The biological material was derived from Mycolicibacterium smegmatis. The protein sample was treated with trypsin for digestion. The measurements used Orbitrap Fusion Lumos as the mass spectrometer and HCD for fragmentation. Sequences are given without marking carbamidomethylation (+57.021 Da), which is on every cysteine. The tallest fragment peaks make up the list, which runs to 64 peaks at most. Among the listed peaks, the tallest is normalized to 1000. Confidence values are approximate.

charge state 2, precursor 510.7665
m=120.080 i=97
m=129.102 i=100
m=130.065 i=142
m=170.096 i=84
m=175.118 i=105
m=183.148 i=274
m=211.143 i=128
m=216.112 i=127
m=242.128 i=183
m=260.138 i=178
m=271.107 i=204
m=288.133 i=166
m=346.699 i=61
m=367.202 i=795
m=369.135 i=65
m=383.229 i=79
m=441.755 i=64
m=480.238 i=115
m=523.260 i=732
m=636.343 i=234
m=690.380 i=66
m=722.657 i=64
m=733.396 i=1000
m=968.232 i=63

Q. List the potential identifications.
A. WTPLGAYGR
Confidence in the match: 0.98
Close rivals: nothing close

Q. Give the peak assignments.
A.
y1 175.12
int. PL-CO 183.15
int. PL 211.14
a2 260.14
b2 288.13
y7 2+ 367.20
y5 523.26
y6 636.34
y7 733.40